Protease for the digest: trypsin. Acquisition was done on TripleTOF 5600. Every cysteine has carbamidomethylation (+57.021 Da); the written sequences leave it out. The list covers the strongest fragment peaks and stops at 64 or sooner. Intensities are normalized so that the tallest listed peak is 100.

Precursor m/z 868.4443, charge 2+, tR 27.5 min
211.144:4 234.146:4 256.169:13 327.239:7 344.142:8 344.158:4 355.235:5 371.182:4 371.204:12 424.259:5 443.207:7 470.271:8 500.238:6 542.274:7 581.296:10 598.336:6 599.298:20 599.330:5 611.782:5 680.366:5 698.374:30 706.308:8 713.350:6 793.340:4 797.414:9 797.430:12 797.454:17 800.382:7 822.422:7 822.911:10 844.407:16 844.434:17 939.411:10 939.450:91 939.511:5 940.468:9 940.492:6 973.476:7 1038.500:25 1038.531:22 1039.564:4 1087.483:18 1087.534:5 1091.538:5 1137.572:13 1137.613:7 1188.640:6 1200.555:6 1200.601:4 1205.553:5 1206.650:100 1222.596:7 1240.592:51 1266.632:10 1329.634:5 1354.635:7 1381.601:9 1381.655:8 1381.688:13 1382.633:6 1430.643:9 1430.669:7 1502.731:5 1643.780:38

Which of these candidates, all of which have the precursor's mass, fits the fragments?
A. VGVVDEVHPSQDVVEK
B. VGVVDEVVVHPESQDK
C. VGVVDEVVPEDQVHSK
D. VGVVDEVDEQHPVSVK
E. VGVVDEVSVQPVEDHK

Option C. The b and y ion matches total 8 for A, 10 for B, 16 for C, 8 for D and 8 for E.

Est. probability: 0.99
What each peak is:
| m/z | ion |
|---|---|
| 234.146 | y2 |
| 256.169 | b3 |
| 327.239 | a4 |
| 355.235 | b4 |
| 371.204 | y3 |
| 470.271 | y4 |
| 581.296 | b6-H2O |
| 598.336 | y5 |
| 599.298 | b6 |
| 680.366 | b7-H2O |
| 698.374 | b7 |
| 713.350 | y6 |
| 797.430 | b8 |
| 939.450 | y8 |
| 1038.531 | y9 |
| 1137.572 | y10 |
| 1266.632 | b12 |
| 1381.655 | y12 |
| 1502.731 | b14 |